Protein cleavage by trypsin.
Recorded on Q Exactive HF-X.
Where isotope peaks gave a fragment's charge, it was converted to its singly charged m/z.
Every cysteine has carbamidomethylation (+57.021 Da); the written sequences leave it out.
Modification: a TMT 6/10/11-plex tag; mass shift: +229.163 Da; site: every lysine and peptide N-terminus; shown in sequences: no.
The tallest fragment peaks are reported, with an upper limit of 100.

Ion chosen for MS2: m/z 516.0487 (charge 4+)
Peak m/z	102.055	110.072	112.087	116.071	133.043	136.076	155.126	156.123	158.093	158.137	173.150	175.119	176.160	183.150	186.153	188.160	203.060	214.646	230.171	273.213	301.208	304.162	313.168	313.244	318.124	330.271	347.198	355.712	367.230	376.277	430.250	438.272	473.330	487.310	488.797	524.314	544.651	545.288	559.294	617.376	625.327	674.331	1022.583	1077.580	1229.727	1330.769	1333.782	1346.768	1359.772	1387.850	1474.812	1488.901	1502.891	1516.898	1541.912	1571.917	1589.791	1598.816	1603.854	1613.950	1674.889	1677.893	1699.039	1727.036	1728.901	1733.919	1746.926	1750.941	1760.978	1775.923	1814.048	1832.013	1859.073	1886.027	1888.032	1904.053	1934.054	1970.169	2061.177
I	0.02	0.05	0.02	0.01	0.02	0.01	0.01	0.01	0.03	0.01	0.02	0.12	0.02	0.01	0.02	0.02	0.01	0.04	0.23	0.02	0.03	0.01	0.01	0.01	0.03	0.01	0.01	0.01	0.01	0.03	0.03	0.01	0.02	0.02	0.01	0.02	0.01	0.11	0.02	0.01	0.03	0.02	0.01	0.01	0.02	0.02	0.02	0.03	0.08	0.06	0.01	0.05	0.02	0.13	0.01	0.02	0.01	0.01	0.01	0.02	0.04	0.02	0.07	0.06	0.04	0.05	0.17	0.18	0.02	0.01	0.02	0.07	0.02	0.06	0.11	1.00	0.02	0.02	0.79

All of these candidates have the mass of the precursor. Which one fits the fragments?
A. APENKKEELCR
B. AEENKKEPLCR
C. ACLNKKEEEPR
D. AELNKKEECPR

The answer is AEENKKEPLCR, option B. The counts of b and y ions that match are 5 for A, 13 for B, 3 for C and 5 for D.

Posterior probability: 99%
Peak labels: 102.06 is imm. E | 112.09 is imm. R-NH3 | 133.04 is imm. C(cam) | 158.09 is y(1)-NH3 | 175.12 is y(1) | 230.17 is tag ion | 273.21 is a(1) | 301.21 is b(1) | 318.12 is y(2)-NH3 | 430.25 is b(2) | 544.65 is y(9)^3 | 545.29 is y(4) | 559.29 is b(3) | 674.33 is y(5) | 1387.85 is b(6) | 1488.90 is a(7) | 1502.89 is y(8) | 1516.90 is b(7) | 1613.95 is b(8) | 1699.04 is a(9) | 1727.04 is b(9) | 1760.98 is y(10) | 2061.18 is prec